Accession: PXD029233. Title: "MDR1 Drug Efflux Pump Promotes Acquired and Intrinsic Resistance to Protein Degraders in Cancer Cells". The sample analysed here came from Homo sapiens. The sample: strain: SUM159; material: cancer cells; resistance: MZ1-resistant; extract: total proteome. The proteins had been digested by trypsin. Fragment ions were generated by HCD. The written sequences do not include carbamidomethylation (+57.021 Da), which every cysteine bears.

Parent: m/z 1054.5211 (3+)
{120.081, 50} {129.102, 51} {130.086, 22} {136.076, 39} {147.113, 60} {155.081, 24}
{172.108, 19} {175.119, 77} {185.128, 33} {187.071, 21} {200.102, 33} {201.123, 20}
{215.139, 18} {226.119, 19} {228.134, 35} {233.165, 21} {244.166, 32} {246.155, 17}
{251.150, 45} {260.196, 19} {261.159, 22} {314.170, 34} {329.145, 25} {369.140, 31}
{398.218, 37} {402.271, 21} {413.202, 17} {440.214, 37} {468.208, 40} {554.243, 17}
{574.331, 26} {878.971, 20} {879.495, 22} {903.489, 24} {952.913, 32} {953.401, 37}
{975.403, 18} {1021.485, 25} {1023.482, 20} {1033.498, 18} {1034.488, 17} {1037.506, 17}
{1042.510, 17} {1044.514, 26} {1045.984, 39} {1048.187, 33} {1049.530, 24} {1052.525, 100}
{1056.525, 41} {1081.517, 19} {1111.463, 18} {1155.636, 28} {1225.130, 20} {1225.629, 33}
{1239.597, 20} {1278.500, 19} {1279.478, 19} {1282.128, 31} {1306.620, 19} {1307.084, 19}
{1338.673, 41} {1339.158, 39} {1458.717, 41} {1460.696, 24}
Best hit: QAEGVLSSQEYVLSHTEM[+15.9949]PGTLQAADAAIK at M+1 85% / something else 15%
Modifications: oxidation on M18 | Chemical formula: C135H218N36O49S | Monoisotopic mass: 3159.5394 Da | Backbone bonds with an ion: 8 of 29 | Measured neutral mass: 3160.541 Da (M+1 peak) | Order taken from the database: Q1-A2, G4-V5, S7-M18, P19-D26
Peak labels:
mz,ion
129.10,y1-H2O
130.09,y1-NH3
136.08,imm. Y
147.11,y1
172.11,a2
200.10,b2
260.20,y2
329.15,b3
369.14,b4-NH3
402.27,y4
468.21,b5-NH3
1048.19,precursor-H2O+++
1155.64,y12
1282.13,y24++
1338.67,y25++